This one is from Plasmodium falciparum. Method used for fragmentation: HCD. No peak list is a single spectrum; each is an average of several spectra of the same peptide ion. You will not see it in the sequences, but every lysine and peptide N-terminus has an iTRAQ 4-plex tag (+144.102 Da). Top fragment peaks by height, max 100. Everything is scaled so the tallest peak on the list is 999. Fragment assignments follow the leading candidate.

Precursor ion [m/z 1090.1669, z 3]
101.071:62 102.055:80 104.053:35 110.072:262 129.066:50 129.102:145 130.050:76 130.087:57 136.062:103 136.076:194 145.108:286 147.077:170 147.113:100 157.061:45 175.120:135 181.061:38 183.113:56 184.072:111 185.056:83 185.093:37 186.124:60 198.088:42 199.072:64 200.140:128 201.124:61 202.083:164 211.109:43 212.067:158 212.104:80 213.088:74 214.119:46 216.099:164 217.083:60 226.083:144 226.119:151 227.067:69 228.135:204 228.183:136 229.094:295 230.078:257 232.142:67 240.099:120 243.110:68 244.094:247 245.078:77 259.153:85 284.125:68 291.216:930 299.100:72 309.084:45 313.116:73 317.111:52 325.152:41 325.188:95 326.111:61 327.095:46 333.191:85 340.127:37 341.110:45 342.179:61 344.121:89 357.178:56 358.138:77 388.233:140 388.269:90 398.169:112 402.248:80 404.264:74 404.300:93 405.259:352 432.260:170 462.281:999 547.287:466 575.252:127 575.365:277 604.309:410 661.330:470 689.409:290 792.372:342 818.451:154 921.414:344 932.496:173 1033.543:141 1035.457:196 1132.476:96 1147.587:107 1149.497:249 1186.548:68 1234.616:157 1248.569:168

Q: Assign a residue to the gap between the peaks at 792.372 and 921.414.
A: The gap equals 129.042 and corresponds to glutamate (E), which has a residue mass of 129.043.

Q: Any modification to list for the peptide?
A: None to report.

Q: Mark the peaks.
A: 102.055 -> imm(E), 104.053 -> imm(M), 145.108 -> cleaved tag, 183.113 -> internal TV-H2O, 184.072 -> internal SN-H2O, 186.124 -> internal NV-CO, 198.088 -> internal NT-H2O, 199.072 -> internal ES-H2O, 200.140 -> internal NL-CO, 201.124 -> internal TV, 202.083 -> internal SN, 214.119 -> internal NV, 216.099 -> internal NT, 217.083 -> internal ES, 226.083 -> internal EN-H2O, 228.135 -> internal NL, 229.094 -> internal NN, 230.078 -> internal DN, 232.142 -> b1, 244.094 -> internal EN, 291.216 -> y1, 299.100 -> internal NDS-H2O, 317.111 -> internal NDS, 333.191 -> b2, 340.127 -> internal ENN-H2O, 342.179 -> internal NLN, 357.178 -> internal LNE, 358.138 -> internal ENN, 388.233 -> y2-NH3, 404.264 -> a3, 405.259 -> y2, 432.260 -> b3, 462.281 -> y3, 547.287 -> b4, 575.365 -> y4, 661.330 -> b5, 689.409 -> y5, 792.372 -> b6, 818.451 -> y6, 921.414 -> b7, 932.496 -> y7, 1033.543 -> y8, 1035.457 -> b8, 1132.476 -> b9-NH3, 1147.587 -> y9, 1149.497 -> b9, 1234.616 -> y10, 1248.569 -> b10

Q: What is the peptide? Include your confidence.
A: STVDNMENNVNDSNLNESNTNENIGNK 0.99

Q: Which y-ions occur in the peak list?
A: y1, y2, y3, y4, y5, y6, y7, y8, y9 and y10.

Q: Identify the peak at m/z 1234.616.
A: The peak at m/z 1234.616 is the ion y10, which here means the last 10 residues (SNTNENIGNK), charge 1+.

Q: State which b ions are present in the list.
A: b1, b2, b3, b4, b5, b6, b7, b8, b9 and b10.